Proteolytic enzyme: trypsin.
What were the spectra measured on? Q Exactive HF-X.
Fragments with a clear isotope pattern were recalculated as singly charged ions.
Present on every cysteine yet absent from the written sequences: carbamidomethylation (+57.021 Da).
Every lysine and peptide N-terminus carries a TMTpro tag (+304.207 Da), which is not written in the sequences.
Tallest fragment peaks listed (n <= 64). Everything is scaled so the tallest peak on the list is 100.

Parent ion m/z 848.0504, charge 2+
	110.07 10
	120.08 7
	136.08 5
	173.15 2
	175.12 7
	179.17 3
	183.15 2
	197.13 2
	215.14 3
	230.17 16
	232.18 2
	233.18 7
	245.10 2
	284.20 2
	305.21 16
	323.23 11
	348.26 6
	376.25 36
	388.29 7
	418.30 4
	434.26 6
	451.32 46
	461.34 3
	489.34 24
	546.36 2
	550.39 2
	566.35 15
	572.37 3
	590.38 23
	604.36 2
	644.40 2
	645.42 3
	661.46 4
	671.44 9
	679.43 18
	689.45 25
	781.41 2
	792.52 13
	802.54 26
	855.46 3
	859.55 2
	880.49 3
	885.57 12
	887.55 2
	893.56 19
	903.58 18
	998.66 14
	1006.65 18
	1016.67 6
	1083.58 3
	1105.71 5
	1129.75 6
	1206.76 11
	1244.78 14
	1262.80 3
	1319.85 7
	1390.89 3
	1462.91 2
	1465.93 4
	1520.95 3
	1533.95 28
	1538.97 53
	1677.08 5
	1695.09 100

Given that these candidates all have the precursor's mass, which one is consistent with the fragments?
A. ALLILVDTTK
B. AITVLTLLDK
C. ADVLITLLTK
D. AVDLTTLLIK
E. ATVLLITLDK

B, peptide AITVLTLLDK.

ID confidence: near certain
Peak assignments: 451.32 = y_1, 566.35 = y_2, 679.43 = y_3, 792.52 = y_4, 893.56 = y_5, 1006.65 = y_6, 1105.71 = y_7, 1206.76 = y_8, 1319.85 = y_9, 376.25 = b_1, 489.34 = b_2, 590.38 = b_3, 689.45 = b_4, 802.54 = b_5, 903.58 = b_6, 1016.67 = b_7, 1129.75 = b_8, 1244.78 = b_9, 572.37 = b_3-H2O, 671.44 = b_4-H2O, 885.57 = b_6-H2O, 998.66 = b_7-H2O, 348.26 = a_1, 461.34 = a_2, 661.46 = a_4, 1695.09 = prec, 197.13 = int(IT-H2O), 215.14 = int(IT), 305.21 = whole tag